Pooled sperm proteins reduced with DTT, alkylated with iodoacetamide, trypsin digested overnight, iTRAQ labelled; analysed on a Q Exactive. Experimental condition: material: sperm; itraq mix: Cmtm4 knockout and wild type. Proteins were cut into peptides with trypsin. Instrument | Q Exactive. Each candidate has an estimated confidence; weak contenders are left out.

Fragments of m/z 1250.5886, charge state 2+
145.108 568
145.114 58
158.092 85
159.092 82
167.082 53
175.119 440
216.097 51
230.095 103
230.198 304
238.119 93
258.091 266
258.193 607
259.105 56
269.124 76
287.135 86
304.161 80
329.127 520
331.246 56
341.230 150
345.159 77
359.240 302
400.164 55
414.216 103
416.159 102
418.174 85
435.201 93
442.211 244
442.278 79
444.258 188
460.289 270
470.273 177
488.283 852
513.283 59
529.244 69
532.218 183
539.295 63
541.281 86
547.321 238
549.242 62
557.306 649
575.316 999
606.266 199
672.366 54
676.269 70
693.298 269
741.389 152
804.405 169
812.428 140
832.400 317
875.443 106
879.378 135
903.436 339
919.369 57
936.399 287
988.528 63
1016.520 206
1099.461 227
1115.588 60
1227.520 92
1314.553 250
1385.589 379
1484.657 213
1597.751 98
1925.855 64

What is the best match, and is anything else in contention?
(itraq4)-LTESPC(cam)ALVASQYGWSGNMER, probability 99%

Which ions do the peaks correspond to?
y1 = 175.119 | y2 = 304.161 | y3 = 435.201 | y4 = 549.242 | y5 = 606.266 | y6 = 693.298 | y7 = 879.378 | y8 = 936.399 | y9 = 1099.461 | y10 = 1227.520 | y11 = 1314.553 | y12 = 1385.589 | y13 = 1484.657 | y14 = 1597.751 | y17 = 1925.855 | b1 = 258.193 | b2 = 359.240 | b3 = 488.283 | b4 = 575.316 | b5 = 672.366 | b6 = 832.400 | b7 = 903.436 | b8 = 1016.520 | b9 = 1115.588 | y1-NH3 = 158.092 | y2-NH3 = 287.135 | y3-NH3 = 418.174 | y4-NH3 = 532.218 | y6-NH3 = 676.269 | y8-NH3 = 919.369 | b2-H2O = 341.230 | b3-H2O = 470.273 | b4-H2O = 557.306 | a1 = 230.198 | a2 = 331.246 | a3 = 460.289 | a4 = 547.321 | a6 = 804.405 | a7 = 875.443 | a8 = 988.528 | int. SQ = 216.097 | int. PC(cam)-CO = 230.095 | int. PC(cam) = 258.091 | int. SGN = 259.105 | int. PC(cam)A = 329.127 | int. C(cam)AL = 345.159 | int. SPC(cam)A = 416.159 | int. PC(cam)AL = 442.211 | int. PC(cam)ALV = 541.281 | Imm-W = 159.092 | tag ion = 145.108

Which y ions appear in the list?
y1, y2, y3, y4, y5, y6, y7, y8, y9, y10, y11, y12, y13, y14 and y17.

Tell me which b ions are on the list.
b1, b2, b3, b4, b5, b6, b7, b8 and b9.